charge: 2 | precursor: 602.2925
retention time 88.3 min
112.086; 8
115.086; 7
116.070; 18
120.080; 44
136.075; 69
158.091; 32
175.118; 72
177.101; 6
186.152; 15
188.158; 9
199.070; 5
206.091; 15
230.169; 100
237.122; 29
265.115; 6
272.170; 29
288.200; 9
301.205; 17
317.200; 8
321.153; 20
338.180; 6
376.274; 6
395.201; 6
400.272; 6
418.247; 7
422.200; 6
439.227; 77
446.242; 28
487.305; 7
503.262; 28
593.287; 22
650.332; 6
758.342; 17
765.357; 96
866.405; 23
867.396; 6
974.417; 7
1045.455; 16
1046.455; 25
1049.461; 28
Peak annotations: y1 +R (175.118), y2 +Y (338.180), y3 +T (439.227), y6 +GFD (758.342), b1 +[TMT6plex]-S (317.200), b2 +E (446.242), b3 +G (503.262), b4 +F (650.332), b5 +D (765.357), b6 +T (866.405), y1-NH3 (158.091), y2-NH3 (321.153), y3-NH3 (422.200), a2 (418.247), precursor-H2O++ (593.287), int. TY-CO (237.122), int. TY (265.115), Imm-R-NH3 (112.086), Imm-F (120.080), Imm-Y (136.075), tag ion (230.169)
Likeliest peptide: [TMT6plex]-SEGFDTYR
Probability correct: 99%
Formula: C50[13C]4H79N12[15N]O18; Mass error: -5.5 ppm; Intensity explained: 75%; Cleavages seen: 7 of 7; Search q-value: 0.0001; Stretches of unproven order: none

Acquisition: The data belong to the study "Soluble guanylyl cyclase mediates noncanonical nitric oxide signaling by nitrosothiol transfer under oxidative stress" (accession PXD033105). Species in the dataset: Mus musculus and Rattus norvegicus. The enzyme used for digestion was trypsin. The measurements were made on Q Exactive HF.